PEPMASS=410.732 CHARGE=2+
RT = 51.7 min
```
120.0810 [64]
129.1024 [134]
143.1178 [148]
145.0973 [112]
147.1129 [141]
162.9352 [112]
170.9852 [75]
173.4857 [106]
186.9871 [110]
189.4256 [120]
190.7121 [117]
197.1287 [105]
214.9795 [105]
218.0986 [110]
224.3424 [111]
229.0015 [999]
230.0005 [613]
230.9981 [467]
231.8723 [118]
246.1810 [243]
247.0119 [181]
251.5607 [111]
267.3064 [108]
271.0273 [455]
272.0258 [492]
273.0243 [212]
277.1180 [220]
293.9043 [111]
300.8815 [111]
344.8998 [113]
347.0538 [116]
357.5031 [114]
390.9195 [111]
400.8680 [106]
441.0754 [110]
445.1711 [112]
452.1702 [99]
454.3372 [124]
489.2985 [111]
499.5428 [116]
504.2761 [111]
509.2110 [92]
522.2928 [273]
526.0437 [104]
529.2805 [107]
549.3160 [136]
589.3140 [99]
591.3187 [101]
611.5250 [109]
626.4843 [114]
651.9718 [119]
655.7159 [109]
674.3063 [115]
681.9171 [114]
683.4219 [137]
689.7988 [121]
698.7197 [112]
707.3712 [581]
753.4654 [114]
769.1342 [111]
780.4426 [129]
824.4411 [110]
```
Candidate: LGQFEVK (confidence 0.90)
Formula: C38H61N9O11
Intensity explained: 16%
Bonds covered: 4 of 6
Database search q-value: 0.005
Source protein: Aminoacyl-transfer RNA synthetases class-II family profile domain-containing protein (CHLRE_02g142352v5, A0A2K3E417)
Protein's organism: Chlamydomonas reinhardtii
Measured neutral mass: 819.449 Da
Order taken from the database: G2-Q3, F4-E5
Interpreted peaks:
  120.08 immonium F
  129.10 y1-H2O
  143.12 a2
  147.11 y1
  246.18 y2
  504.28 y4-H2O
  522.29 y4
  707.37 y6

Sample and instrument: Taxonomy: Chlamydomonas reinhardtii. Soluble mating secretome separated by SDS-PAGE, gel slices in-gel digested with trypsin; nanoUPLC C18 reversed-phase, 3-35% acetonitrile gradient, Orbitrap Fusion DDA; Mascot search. The sample: material: soluble secretome of mating gametes; extract: SDS-PAGE gel slice, tryptic digest. enzyme=trypsin. Note that the instrument was Orbitrap Fusion.